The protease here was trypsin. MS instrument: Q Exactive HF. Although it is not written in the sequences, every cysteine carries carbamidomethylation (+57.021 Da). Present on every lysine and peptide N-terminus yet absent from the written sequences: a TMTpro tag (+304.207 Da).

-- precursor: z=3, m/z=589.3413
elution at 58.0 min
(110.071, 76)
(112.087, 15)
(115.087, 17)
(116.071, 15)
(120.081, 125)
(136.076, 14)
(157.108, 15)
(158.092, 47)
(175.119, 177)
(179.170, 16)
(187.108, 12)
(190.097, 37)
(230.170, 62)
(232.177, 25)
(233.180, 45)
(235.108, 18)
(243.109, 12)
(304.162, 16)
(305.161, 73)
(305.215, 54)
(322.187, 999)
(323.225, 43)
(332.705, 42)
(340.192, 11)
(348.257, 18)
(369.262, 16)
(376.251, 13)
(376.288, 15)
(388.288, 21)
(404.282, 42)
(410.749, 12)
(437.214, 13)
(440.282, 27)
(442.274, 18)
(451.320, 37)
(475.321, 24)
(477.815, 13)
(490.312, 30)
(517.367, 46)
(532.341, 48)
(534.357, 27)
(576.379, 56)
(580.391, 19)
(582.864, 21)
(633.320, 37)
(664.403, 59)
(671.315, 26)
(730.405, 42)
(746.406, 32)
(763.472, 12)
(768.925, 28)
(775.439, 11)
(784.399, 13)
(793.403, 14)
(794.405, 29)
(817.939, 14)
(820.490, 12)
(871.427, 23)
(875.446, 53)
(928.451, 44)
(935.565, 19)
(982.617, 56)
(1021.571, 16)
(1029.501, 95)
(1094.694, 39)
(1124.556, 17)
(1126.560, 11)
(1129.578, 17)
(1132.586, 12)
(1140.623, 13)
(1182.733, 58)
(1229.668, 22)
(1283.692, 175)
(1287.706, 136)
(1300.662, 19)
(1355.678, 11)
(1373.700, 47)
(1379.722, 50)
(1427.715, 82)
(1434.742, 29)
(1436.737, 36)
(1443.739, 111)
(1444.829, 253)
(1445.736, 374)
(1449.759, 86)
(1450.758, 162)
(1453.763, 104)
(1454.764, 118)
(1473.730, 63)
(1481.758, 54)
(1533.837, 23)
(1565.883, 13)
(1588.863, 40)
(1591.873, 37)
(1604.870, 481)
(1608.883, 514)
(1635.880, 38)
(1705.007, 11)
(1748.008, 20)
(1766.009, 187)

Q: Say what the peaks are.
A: 175.119 [y_1], 322.187 [y_2], 437.214 [y_3], 671.315 [y_5], 784.399 [y_6], 871.427 [y_7], 928.451 [y_8], 1029.501 [y_9], 369.262 [b_1^2], 982.617 [b_4], 1182.733 [b_6], 1444.829 [b_8], 157.108 [y_1-18], 158.092 [y_1-17], 305.161 [y_2-17], 582.864 [b_6-18^2], 1766.009 [p], 112.087 [Imm-R-17], 120.081 [Imm-F], 305.215 [tag ion]

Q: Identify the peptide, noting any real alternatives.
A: KTGSISFDFR
Conf.: 0.99
Another precursor seems to contribute: VAGM[Oxidation]DVELTVEER, charge 3, m/z 589.98; its peaks: 304.162 [y_2], 475.321 [b_2], 532.341 [b_3], 633.320 [y_5], 746.406 [y_6], 794.405 [b_5], 875.446 [y_7]